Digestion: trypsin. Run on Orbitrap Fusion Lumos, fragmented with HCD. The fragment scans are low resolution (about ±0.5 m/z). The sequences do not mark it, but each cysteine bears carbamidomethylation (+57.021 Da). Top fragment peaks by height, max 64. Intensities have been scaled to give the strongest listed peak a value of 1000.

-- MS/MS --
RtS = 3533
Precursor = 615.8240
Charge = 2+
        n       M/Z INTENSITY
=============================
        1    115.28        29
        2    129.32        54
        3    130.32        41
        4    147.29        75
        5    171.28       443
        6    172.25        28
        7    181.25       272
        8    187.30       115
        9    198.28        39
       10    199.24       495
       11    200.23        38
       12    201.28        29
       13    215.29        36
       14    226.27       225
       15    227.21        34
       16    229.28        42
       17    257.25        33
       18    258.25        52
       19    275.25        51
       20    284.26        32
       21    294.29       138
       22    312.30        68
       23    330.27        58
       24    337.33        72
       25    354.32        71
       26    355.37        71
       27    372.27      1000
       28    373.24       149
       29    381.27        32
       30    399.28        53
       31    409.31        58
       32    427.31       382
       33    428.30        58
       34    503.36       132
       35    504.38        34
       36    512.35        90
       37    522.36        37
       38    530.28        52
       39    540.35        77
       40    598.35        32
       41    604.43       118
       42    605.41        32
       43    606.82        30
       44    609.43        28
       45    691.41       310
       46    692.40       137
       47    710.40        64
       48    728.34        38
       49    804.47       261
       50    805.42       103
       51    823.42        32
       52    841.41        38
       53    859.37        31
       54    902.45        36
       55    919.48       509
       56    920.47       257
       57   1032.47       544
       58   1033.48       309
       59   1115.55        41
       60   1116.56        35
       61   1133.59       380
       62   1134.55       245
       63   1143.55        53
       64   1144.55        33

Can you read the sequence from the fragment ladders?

The precursor is at m/z 615.8240, its charge is 2+, and its neutral mass is 1229.633 Da.

Series: y; read from: C-terminus; start: water plus a proton (19.018):
y1 147.29: +128.27 = K/Q
y2 275.25: +127.96 = K/Q
y3 372.27: +97.02 = P
y4 503.36: +131.09 = M
y5 604.43: +101.07 = T
y6 691.41: +86.98 = S
y7 804.47: +113.06 = L/I
y8 919.48: +115.01 = D
y9 1032.47: +112.99 = L/I
y10 1133.59: +101.12 = T
From the last y ion to the intact peptide (MH+): 97.05 = P

Start at 1.007 (a proton) and follow the b series from the N-terminus:
b2 199.24: +198.23 = a gap that may be P + T, or V + V (this step gives no order)
b3 312.30: +113.06 = L/I
b4 427.31: +115.01 = D
b5 540.35: +113.04 = L/I
b7 728.34: +187.99 = a gap that may be G + M, or S + T (this step gives no order)
b8 859.37: +131.03 = M
From: last b ion; to: whole peptide (MH+ - H2O); difference: 353.26 = an unresolved gap

Calculated mass 1229.633 Da; matched peptide PTIDLSTMPQK. Telling L from I or K from Q takes more than these masses.

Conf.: 99%
Ions assigned:
ion	m/z
y1	147.29
a2	171.28
b2-H2O	181.25
b2	199.24
y2-H2O	257.25
y2-NH3	258.25
y2	275.25
a3	284.26
b3-H2O	294.29
b3	312.30
y3-H2O	354.32
y3	372.27
y3 iso1	373.24
a4	399.28
b4-H2O	409.31
b4	427.31
b4 iso1	428.30
y4	503.36
y4 iso1	504.38
a5	512.35
b5-H2O	522.36
b5	540.35
y5	604.43
y5 iso1	605.41
b6-H2O	609.43
y6	691.41
y6 iso1	692.40
b7-H2O	710.40
b7	728.34
y7	804.47
y7 iso1	805.42
b8-H2O	841.41
b8	859.37
y8-NH3	902.45
y8	919.48
y8 iso1	920.47
y9	1032.47
y9 iso1	1033.48
y10-H2O	1115.55
y10	1133.59
y10 iso1	1134.55